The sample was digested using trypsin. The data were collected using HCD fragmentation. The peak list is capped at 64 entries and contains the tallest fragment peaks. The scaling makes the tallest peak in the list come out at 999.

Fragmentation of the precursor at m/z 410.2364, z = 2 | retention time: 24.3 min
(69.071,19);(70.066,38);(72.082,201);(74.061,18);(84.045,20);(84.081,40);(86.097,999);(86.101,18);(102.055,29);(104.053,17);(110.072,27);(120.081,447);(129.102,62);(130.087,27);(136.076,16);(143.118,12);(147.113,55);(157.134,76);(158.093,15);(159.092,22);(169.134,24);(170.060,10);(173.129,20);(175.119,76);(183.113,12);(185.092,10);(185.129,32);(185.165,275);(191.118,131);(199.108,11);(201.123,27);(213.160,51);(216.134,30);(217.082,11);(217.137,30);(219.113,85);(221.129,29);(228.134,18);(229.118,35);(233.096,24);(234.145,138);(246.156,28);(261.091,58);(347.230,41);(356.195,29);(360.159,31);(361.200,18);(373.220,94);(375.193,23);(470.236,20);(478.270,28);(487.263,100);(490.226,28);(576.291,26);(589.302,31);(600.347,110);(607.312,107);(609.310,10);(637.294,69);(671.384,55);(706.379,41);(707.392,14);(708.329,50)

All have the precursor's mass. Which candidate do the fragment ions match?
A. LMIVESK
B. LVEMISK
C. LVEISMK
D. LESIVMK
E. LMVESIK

Answer: B (LVEMISK).

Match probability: 99%
Peak labels: 72.082: imm(V), 84.045: imm(E-H2O), 84.081: imm(K-NH3), 86.097: imm(L/I), 102.055: imm(E), 104.053: imm(M), 129.102: y1-H2O, 130.087: y1-NH3, 147.113: y1, 173.129: internal-IS-CO, 183.113: internal-IS-H2O, 185.165: a2, 201.123: internal-IS, 213.160: b2, 216.134: y2-H2O, 229.118: internal-VE, 233.096: internal-EM-CO, 234.145: y2, 261.091: internal-EM, 347.230: y3, 360.159: internal-VEM, 478.270: y4, 589.302: y5-H2O, 607.312: y5, 706.379: y6